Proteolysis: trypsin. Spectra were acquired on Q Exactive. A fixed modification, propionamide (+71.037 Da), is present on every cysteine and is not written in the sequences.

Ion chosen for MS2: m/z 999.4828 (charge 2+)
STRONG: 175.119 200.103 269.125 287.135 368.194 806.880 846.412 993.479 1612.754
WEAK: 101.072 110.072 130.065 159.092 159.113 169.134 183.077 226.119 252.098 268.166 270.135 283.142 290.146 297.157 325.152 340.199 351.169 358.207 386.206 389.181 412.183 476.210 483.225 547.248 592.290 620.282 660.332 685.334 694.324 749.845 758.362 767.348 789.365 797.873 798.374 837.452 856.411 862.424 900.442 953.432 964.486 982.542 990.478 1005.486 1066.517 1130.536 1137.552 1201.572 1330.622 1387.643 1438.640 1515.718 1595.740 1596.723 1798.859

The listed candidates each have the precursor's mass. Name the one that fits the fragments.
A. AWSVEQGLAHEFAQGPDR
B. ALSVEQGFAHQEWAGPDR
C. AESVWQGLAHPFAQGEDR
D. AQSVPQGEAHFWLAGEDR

D, which is AQSVPQGEAHFWLAGEDR. b and y ions matched in the spectrum: 3 for A, 3 for B, 4 for C and 19 for D.

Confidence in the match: near certain
Ions assigned:
175.119: y1+ +R
290.146: y2+ +D
476.210: y4+ +GE
547.248: y5+ +A
660.332: y6+ +L
846.412: y7+ +W
993.479: y8+ +F
1130.536: y9+ +H
1201.572: y10+ +A
1330.622: y11+ +E
1387.643: y12+ +G
694.324: y12++
1612.754: y14+ +PQ
806.880: y14++
856.411: y15++ +V
1798.859: y16+ +S
200.103: b2+ +AQ
287.135: b3+ +S
386.206: b4+ +V
592.290: y10-H2O++
749.845: y13-NH3++
1595.740: y14-NH3+
797.873: y14-H2O++
798.374: y14-NH3++
183.077: b2-NH3+
269.125: b3-H2O+
368.194: b4-H2O+
358.207: a4+
990.478: precursor-H2O++
226.119: internal PQ
283.142: internal PQG
412.183: internal PQGE
620.282: internal PQGEAH
101.072: imm Q
110.072: imm H
159.092: imm W